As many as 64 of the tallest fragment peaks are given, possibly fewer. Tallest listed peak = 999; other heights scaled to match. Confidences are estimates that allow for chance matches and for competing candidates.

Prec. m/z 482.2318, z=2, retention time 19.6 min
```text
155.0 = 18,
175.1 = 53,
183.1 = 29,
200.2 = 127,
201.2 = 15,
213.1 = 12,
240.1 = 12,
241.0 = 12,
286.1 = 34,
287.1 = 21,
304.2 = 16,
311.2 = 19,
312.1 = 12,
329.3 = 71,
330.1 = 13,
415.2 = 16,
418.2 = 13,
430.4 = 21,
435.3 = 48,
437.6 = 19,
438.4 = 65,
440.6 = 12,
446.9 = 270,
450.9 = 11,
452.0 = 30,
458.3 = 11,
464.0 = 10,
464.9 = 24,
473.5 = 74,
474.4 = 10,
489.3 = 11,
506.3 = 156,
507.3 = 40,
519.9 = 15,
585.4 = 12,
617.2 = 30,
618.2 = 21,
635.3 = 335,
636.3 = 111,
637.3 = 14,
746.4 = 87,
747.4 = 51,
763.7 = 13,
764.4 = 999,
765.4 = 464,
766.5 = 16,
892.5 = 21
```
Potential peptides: {"AKEEAMER": "almost certain"}
Modified residues: none
Calculated monoisotopic mass: 962.4491 Da
Precursor error: -0.1 ppm
Cleavages seen: 7 of 7
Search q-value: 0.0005
Observed mass: 962.449 Da
Peak identities:
764.4  y6
765.4  y6 isotope
635.3  y5
446.9  y7(2+)
506.3  y4
200.2  b2
636.3  y5 isotope
746.4  y6-H2O
473.5  p-H2O(2+)
329.3  b3
175.1  y1
435.3  y3
507.3  y4 isotope
286.1  y2-H2O
617.2  y5-H2O
183.1  b2-NH3
892.5  y7
304.2  y2
458.3  b4

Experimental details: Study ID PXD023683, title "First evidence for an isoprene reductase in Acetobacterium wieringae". The proteins underwent trypsin digestion. MS instrument: Orbitrap Fusion Lumos | fragmentation: HCD. The fragment scans are low resolution (about ±0.5 m/z).